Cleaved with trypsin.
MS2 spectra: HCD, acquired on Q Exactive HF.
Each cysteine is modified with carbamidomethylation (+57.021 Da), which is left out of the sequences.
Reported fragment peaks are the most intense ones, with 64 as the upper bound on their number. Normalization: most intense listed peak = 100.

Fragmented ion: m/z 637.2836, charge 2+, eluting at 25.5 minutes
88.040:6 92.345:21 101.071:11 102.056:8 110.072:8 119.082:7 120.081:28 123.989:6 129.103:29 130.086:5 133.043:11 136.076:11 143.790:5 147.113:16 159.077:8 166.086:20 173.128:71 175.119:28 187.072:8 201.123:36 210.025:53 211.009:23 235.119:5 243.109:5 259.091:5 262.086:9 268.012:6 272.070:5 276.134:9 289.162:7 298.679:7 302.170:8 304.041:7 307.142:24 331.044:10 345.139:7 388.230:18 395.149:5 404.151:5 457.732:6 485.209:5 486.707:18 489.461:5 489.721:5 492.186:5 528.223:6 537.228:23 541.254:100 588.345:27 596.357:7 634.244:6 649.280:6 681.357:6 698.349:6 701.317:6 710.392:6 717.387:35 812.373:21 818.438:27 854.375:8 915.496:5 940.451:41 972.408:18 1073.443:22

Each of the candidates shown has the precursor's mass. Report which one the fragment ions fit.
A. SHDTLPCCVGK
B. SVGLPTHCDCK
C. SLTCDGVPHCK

C

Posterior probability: 90%
Explained peaks: 88.040 (imm. D); 110.072 (imm. H); 129.103 (y1-H2O); 130.086 (y1-NH3); 133.043 (imm. C(cam)); 147.113 (y1); 173.128 (a2); 201.123 (b2); 302.170 (b3); 307.142 (y2); 395.149 (int. PHC); 486.707 (y8^2+); 528.223 (y9-H2O^2+); 537.228 (y9^2+); 541.254 (y4); 634.244 (b6); 812.373 (y7); 972.408 (y8); 1073.443 (y9)